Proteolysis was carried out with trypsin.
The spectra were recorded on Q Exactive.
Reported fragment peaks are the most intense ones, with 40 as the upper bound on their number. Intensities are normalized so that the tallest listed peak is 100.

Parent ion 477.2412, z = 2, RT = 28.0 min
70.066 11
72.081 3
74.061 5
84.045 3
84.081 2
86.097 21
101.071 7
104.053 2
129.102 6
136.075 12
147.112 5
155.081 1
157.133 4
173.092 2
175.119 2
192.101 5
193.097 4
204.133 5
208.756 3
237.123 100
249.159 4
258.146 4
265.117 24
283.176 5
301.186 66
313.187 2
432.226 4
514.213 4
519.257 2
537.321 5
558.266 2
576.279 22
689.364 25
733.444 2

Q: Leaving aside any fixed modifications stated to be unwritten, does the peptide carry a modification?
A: None to report.

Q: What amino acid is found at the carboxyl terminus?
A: K, that is, lysine.

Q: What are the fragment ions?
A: imm. P = 70.07 | a1+ = 74.06 | imm. K-NH3 = 84.08 | imm. L/I = 86.10 | imm. M = 104.05 | y1-H2O+ = 129.10 | imm. Y = 136.08 | y1+ = 147.11 | int(PG) = 155.08 | y2+ = 204.13 | a2+ = 237.12 | int(IGS) = 258.15 | b2+ = 265.12 | y3-H2O+ = 283.18 | y3+ = 301.19 | y4+ = 432.23 | y5+ = 519.26 | y6-H2O+ = 558.27 | y6+ = 576.28 | y7+ = 689.36

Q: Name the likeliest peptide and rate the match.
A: TYIGSMPGK, probability 99%